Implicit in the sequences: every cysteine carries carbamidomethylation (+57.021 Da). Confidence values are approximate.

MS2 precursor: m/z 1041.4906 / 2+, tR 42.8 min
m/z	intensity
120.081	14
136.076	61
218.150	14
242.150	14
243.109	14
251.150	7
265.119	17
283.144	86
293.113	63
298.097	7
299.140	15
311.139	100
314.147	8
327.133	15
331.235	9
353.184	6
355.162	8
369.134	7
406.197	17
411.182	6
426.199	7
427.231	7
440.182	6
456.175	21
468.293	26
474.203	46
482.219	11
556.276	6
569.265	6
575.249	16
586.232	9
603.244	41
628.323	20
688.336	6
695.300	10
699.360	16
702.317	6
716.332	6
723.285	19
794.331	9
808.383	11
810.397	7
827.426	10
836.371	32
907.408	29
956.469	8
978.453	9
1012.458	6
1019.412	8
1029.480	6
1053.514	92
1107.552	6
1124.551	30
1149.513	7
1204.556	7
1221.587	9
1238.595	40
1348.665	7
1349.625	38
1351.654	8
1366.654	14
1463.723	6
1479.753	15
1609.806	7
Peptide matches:
#1 FYYEIQNAPEQACHLAK 99%
Modified residues: only the fixed ones
Theoretical neutral mass: 2080.9677 Da
Error: -0.5 ppm
Intensity explained: 82%
Observed mass: 2080.967 Da
Order taken from the database: F1-Y2, A16-K17
Fragment ions: {"b2": 311.139, "y9": 1053.514, "a2": 283.144, "int. YE": 293.113, "immonium Y": 136.076, "b3": 474.203, "b4": 603.244, "y11": 1238.595, "y12-NH3": 1349.625, "y10": 1124.551, "y4": 468.293, "int. YYE": 456.175, "y5": 628.323, "int. PEQACH": 723.285, "int. YEI": 406.197, "int. YE-CO": 265.119, "a4": 575.249, "y6": 699.360, "int. YY-CO": 299.140, "int. YY": 327.133, "immonium F": 120.081, "int. IQ": 242.150, "y2": 218.150, "int. QN": 243.109, "y12": 1366.654, "int. ACHL": 482.219, "y7": 827.426, "y3": 331.235, "int. PEQAC": 586.232, "int. QNA": 314.147, "int. PEQ": 355.162, "y8": 956.469, "y7-NH3": 810.397, "int. APEQ": 426.199, "int. HL": 251.150, "int. ACH": 369.134, "int. CH": 298.097, "int. IQNA": 427.231, "int. YYEI": 569.265, "int. CHL": 411.182, "a5": 688.336, "b5": 716.332}

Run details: The sample was sourced from Homo sapiens. The sample: clinical group: histologically normal; time: adult; material: monocytes; extract: basic reversed-phase peptide fractionation; method: basic reversed-phase fractionation, LTQ Orbitrap Elite; fraction: 14. The fragments were produced by HCD.